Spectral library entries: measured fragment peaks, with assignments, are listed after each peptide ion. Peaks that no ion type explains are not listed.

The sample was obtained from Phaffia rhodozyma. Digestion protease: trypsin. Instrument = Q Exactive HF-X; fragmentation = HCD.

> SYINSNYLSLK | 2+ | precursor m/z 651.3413
moz:129.1023, int:217, annotation:y1-H2O
moz:130.0864, int:125, annotation:y1-NH3
moz:136.0757, int:408, annotation:immonium Y
moz:147.1128, int:239, annotation:y1
moz:223.1076, int:999, annotation:a2
moz:251.1025, int:498, annotation:b2
moz:347.2286, int:145, annotation:y3
moz:364.1865, int:44, annotation:b3
moz:460.3133, int:67, annotation:y4
moz:479.1892, int:43, annotation:internal-NSNY
moz:547.2494, int:46, annotation:b5-H2O
moz:623.3766, int:54, annotation:y5
moz:737.4191, int:60, annotation:y6
moz:824.4506, int:194, annotation:y7
moz:921.4722, int:75, annotation:y8-NH3
moz:938.4941, int:445, annotation:y8
moz:1034.5527, int:46, annotation:y9-NH3
moz:1051.5759, int:267, annotation:y9
Assignment confidence: firm